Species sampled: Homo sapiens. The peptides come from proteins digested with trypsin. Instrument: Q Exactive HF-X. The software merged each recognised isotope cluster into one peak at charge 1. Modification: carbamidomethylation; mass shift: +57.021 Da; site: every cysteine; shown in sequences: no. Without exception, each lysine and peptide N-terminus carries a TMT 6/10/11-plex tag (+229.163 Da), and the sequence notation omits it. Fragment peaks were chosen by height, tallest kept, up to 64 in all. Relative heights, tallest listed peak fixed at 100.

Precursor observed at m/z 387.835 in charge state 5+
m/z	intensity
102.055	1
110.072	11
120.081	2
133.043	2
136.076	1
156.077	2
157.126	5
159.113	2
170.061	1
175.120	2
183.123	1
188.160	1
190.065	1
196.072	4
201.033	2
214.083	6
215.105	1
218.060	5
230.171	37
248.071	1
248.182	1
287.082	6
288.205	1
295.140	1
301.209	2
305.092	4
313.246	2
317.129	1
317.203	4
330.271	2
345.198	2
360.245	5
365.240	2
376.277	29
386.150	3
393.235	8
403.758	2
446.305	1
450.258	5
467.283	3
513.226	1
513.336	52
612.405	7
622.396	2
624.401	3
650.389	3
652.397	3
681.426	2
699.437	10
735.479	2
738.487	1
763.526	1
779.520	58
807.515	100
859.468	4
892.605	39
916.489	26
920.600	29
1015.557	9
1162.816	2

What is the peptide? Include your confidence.
YGKIVGCSVHK [99%]

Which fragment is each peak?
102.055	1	?
110.072	11	immonium H
120.081	2	?
133.043	2	immonium C(cam)
136.076	1	immonium Y
156.077	2	?
157.126	5	?
159.113	2	?
170.061	1	?
175.120	2	?
183.123	1	?
188.160	1	?
190.065	1	int GC-CO
196.072	4	?
201.033	2	?
214.083	6	?
215.105	1	?
218.060	5	int GC
230.171	37	intact tag
248.071	1	int CS
248.182	1	?
287.082	6	int GCS-H2O
288.205	1	?
295.140	1	?
301.209	2	?
305.092	4	int GCS
313.246	2	?
317.129	1	int VGC
317.203	4	?
330.271	2	?
345.198	2	?
360.245	5	?
365.240	2	a1
376.277	29	y1
386.150	3	?
393.235	8	b1
403.758	2	?
446.305	1	?
450.258	5	b2
467.283	3	?
513.226	1	?
513.336	52	y2
612.405	7	y3
622.396	2	?
624.401	3	?
650.389	3	?
652.397	3	?
681.426	2	y4-H2O
699.437	10	y4
735.479	2	?
738.487	1	?
763.526	1	?
779.520	58	a3
807.515	100	b3
859.468	4	y5
892.605	39	a4
916.489	26	y6
920.600	29	b4
1015.557	9	y7
1162.816	2	?